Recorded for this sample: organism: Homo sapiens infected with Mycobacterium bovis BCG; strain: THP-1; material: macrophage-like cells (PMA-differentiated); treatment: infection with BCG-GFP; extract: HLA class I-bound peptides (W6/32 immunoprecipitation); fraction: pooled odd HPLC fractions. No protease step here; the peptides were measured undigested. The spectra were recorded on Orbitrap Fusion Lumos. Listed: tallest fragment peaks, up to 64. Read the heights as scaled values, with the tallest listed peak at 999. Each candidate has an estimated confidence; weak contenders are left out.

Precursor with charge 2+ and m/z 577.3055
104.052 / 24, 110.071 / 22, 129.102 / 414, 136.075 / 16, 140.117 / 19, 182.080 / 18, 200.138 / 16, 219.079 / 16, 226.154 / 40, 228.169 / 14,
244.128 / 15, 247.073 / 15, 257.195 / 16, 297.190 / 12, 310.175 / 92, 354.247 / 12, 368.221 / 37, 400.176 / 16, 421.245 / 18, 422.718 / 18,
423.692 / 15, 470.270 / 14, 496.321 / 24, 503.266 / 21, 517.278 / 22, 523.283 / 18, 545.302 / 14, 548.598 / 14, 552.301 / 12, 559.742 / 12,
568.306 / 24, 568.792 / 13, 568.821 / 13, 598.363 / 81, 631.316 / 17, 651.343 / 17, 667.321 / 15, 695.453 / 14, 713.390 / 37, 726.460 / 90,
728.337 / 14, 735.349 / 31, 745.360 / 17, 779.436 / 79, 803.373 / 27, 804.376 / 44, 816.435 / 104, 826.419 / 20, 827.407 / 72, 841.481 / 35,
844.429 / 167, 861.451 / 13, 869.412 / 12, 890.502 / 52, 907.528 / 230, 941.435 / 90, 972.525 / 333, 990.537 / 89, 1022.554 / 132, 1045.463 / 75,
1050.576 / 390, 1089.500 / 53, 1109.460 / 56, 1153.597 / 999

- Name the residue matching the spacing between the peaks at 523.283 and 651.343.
  Here the gap is 128.060, a match for glutamine (Q) with its residue mass of 128.059.

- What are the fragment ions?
  182.080 (y1 +Y), 310.175 (y2 +K), 523.283 (y4 +NV), 651.343 (y5 +Q), 779.436 (y6 +K), 907.528 (y7 +K), 1022.554 (y8 +D), 247.073 (b2 +MD), 503.266 (b4 +KK), 631.316 (b5 +Q), 745.360 (b6 +N), 844.429 (b7 +V), 422.718 (b7^2+), 972.525 (b8 +K), 890.502 (y7-NH3), 728.337 (b6-NH3), 826.419 (b7-H2O), 827.407 (b7-NH3), 219.079 (a2), 816.435 (a7), 568.792 (parent-NH3^2+), 1153.597 (parent), 470.270 (int. KQNV), 104.052 (imm. M), 136.075 (imm. Y)

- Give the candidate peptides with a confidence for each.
  MDKKQNVKY
Reliability: near certain, 99%
Other possibilities: n/a